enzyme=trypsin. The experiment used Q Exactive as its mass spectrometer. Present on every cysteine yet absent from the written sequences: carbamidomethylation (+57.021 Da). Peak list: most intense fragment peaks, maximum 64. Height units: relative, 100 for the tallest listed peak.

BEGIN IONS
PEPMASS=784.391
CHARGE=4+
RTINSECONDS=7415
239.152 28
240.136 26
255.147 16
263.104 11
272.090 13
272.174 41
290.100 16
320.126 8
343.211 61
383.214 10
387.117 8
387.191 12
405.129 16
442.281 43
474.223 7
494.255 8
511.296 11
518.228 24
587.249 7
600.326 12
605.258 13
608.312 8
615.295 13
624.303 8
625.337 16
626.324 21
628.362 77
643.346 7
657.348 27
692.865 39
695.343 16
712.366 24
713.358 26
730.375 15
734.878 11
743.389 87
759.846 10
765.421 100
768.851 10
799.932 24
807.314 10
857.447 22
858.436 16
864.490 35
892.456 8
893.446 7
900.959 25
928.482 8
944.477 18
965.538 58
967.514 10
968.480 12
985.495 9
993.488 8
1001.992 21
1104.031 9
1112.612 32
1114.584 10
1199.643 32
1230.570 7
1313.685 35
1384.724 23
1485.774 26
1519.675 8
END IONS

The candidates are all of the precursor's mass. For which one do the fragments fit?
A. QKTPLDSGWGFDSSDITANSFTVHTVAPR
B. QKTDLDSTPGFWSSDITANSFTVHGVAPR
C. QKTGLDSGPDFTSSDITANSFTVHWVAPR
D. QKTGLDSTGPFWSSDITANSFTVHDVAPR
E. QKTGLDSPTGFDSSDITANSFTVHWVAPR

Result: E, QKTGLDSPTGFDSSDITANSFTVHWVAPR.

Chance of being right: 0.99
Peak assignments: b2-H2O (239.152) | b2-NH3 (240.136) | y2-NH3 (255.147) | internal-FD (263.104) | internal-DSS-H2O (272.090) | y2 (272.174) | internal-DSS (290.100) | internal-GFD (320.126) | y3 (343.211) | y6++ (383.214) | internal-TGLD (387.191) | internal-DSSD (405.129) | y4 (442.281) | internal-HWVA (494.255) | b5-NH3 (511.296) | internal-PTGFD (518.228) | y10++ (600.326) | internal-PTGFDS (605.258) | b12-H2O++ (615.295) | b12++ (624.303) | b6-H2O (625.337) | b6-NH3 (626.324) | y5 (628.362) | b6 (643.346) | y11++ (657.348) | y12++ (692.865) | b7-H2O (712.366) | b7-NH3 (713.358) | b7 (730.375) | y13-NH3++ (734.878) | y13++ (743.389) | b15-H2O++ (759.846) | y6 (765.421) | b15++ (768.851) | y14++ (799.932) | y15++ (857.447) | y7 (864.490) | y16-NH3++ (892.456) | y16++ (900.959) | b9 (928.482) | y17++ (944.477) | y8 (965.538) | b10-NH3 (968.480) | b10 (985.495) | y18++ (1001.992) | y20++ (1104.031) | y9 (1112.612) | y10 (1199.643) | b12-NH3 (1230.570) | y11 (1313.685) | y12 (1384.724) | y13 (1485.774) | b15-NH3 (1519.675)